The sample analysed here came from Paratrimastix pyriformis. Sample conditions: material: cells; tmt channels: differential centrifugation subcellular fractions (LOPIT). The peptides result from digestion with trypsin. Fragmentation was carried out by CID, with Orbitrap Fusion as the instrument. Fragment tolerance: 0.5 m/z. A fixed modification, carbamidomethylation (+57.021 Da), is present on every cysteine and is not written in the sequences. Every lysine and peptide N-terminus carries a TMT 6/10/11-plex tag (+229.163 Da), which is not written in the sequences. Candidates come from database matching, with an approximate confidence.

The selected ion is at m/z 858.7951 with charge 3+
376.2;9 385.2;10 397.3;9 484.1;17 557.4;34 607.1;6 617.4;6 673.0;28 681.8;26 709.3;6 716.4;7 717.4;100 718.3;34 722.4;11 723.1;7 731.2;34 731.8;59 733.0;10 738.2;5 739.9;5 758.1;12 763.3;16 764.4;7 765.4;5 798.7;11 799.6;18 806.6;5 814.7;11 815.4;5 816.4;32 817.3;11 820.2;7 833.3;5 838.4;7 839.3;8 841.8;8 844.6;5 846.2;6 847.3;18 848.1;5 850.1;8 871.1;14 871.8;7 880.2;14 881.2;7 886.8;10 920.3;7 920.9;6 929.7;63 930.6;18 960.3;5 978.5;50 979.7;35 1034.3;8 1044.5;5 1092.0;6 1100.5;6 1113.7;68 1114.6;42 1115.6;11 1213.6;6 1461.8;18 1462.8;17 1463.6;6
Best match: DFSALSQPGTEVPSLVPDEK
Reliability: 99%
Runners-up: none in contention
Monoisotopic mass: 2573.3630 Da | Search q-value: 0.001 | Species: Paratrimastix pyriformis | Measured neutral mass: 2573.363 Da | Residues whose order the peaks leave open: D1-L5, S6-Q7, P8-T10, P13-L15, P17-E19
Labelled peaks: y1 at 376.2, y8++ at 557.4, y9++ at 607.1, b10++ at 617.4, b11-H2O++ at 673.0, b11++ at 681.8, y4 at 717.4, y4 iso1 at 718.3, y11++ or b12-H2O++ at 722.4, b12++ at 731.8, b5 at 763.3, b5 iso1 at 764.4, y5 at 816.4, y5 iso1 at 817.3, b15-H2O++ at 871.1, b15++ at 880.2, b16++ at 929.7, b7 at 978.5, b7 iso1 at 979.7, y8 at 1113.7, y8 iso1 at 1114.6, b12 at 1461.8, b12 iso1 at 1462.8